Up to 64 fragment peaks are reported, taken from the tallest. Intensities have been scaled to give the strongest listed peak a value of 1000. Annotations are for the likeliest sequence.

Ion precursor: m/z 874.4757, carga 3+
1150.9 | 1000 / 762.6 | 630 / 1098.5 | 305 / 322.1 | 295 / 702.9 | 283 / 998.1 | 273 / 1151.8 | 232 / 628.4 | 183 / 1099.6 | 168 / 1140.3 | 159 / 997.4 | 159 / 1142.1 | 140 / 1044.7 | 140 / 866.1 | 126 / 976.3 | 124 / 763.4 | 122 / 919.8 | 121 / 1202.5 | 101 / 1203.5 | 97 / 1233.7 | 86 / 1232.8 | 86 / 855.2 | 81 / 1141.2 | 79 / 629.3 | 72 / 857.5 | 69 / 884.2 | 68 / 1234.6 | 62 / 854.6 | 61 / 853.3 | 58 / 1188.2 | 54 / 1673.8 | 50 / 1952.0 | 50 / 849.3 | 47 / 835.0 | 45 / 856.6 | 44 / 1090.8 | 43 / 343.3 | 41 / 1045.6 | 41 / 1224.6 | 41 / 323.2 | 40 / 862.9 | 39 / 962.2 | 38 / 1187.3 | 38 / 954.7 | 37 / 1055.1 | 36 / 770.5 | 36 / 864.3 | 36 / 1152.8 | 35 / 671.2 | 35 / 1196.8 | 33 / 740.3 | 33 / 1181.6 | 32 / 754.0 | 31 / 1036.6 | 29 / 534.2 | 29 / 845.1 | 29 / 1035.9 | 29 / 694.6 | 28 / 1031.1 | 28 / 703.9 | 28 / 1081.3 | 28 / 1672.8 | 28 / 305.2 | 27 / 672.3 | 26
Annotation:
y2 +FR	322.1
y4 +PD	534.2
y5 +H	671.2
y7 +AI	855.2
y10 +NLV	1181.6
y13++ +GRE	762.6
y17++	962.2
y18++ +A	997.4
y19++ +D	1055.1
y20++ +A	1090.8
y21++ +V	1140.3
b1 +(tmt)-I	343.3
b4 +VAD	628.4
b6 +AA	770.5
b9 +NVD	1098.5
b16++	919.8
b17++ +I	976.3
b18++ +H	1044.7
b20++ +PD	1150.9
y2-NH3	305.2
b4 13C	629.3
b9 13C	1099.6
Suggested sequence: (tmt)-IVADAANVDGRENLVAIHPDFR, 99%
Precursor mass error: +4.9 ppm; Intensity explained: 57%; From protein: von Willebrand factor A domain-containing protein 8 (Vwa8, Q8CC88); Residues: 876-897; Protein's organism: Mus musculus; Stretches of unproven order: N7-D9, G10-E12, N13-V15, P19-D20, F21-R22

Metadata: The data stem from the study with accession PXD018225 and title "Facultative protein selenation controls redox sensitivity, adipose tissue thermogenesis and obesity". The biological material was derived from Mus musculus. Peptides were generated by digestion with trypsin. These are CID spectra acquired on LTQ Orbitrap Velos. Low-resolution MS/MS; allow 0.5 m/z on fragment masses.